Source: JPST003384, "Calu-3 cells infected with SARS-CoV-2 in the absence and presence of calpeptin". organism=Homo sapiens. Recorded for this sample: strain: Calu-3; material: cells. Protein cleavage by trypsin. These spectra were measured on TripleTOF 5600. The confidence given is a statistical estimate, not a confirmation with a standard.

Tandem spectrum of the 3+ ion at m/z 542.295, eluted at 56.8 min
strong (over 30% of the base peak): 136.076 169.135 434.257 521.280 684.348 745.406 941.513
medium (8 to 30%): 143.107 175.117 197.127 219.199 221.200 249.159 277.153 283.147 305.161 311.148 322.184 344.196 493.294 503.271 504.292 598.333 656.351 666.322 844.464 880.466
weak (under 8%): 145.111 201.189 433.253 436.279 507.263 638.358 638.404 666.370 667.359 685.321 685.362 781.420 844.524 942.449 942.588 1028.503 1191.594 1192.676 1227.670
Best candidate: [iTRAQ8plex]-ESYPVFYLFR
Posterior probability: 99%
PTMs: an iTRAQ 8-plex tag on the N-terminus
Molecular formula: C73[13C]7H113N16[15N]O19
Theoretical neutral mass: 1623.8604 Da
Cleavages seen: 8 of 9
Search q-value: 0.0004
Taxon: Homo sapiens
Observed mass: 1623.863 Da
Stretches of unproven order: Y7-L8
Peak identities:
mz,ion
136.08,immonium Y
175.12,y1
197.13,internal PV
249.16,internal YL-CO
277.15,internal YL
305.16,y2-NH3
322.18,y2
344.20,internal PVF
434.26,b1
493.29,a2
503.27,b2-H2O
521.28,b2
598.33,y4
656.35,a3
684.35,b3
745.41,y5
844.46,y6
880.47,b5
941.51,y7
1191.59,y9